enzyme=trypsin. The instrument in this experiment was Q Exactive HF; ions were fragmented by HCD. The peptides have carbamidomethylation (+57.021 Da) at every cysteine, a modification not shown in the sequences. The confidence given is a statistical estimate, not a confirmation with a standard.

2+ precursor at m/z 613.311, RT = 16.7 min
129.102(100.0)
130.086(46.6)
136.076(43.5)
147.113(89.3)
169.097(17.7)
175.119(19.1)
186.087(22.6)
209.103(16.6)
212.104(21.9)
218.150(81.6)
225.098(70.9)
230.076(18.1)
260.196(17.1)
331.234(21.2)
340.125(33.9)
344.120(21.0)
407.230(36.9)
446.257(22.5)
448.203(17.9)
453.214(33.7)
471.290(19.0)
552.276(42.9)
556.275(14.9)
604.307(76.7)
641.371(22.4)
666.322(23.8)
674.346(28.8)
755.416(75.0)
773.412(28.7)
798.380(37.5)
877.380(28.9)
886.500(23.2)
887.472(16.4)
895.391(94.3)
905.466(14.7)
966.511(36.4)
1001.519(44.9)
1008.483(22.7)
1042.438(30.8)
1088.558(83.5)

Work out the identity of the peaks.
147.113 y_1 | 218.150 y_2 | 331.234 y_3 | 446.257 y_4 | 674.346 y_6 | 773.412 y_7 | 886.500 y_8 | 1001.519 y_9 | 1088.558 y_10 | 225.098 b_2 | 340.125 b_3 | 453.214 b_4 | 552.276 b_5 | 666.322 b_6 | 895.391 b_8 | 448.203 b_8(2+) | 1008.483 b_9 | 129.102 y_1-18 | 130.086 y_1-17 | 877.380 b_8-18 | 604.307 precursor-18(2+) | 230.076 int ND | 344.120 int NND

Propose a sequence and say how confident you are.
HSDIVNNDIAK
Confidence in the match: confident, 99%

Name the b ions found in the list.
b2, b3, b4, b5, b6, b8 and b9.

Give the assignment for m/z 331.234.
It is y_3 at m/z 331.234: the last 3 residues (IAK), charge 1+.

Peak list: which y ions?
y1, y2, y3, y4, y6, y7, y8, y9 and y10.

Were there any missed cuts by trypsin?
It has none.